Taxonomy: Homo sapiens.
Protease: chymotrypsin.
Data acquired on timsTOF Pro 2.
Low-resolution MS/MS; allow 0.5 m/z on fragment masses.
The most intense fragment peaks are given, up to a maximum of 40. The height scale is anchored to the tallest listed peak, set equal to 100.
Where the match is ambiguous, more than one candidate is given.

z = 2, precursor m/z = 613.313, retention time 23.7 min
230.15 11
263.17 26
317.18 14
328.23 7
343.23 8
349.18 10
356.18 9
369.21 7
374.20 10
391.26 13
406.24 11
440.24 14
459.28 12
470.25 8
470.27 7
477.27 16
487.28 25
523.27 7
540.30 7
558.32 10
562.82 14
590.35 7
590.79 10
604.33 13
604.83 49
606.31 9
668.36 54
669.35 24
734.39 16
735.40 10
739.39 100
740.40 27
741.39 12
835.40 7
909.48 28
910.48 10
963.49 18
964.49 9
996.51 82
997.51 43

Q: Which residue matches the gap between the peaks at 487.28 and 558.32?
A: The interval measures 71.04 and matches alanine (A), residue mass 71.04.

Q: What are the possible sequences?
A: TQSGIAGGYKPF (confident)

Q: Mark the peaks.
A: 263.17 = y2+ | 391.26 = y3+ | 668.36 = y6+ | 739.39 = y7+ | 909.48 = y9+ | 996.51 = y10+ | 562.82 = y11++ | 230.15 = b2+ | 317.18 = b3+ | 374.20 = b4+ | 487.28 = b5+ | 558.32 = b6+ | 835.40 = b9+ | 963.49 = b10+ | 356.18 = b4-H2O+ | 470.25 = b5-NH3+ | 540.30 = b6-H2O+ | 459.28 = a5+ | 604.33 = p-H2O++ | 669.35 = y6+ M+1 | 740.40 = y7+ M+1 | 910.48 = y9+ M+1 | 964.49 = b10+ M+1 | 997.51 = y10+ M+1

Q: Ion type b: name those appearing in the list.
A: b2, b3, b4, b5, b6, b9 and b10.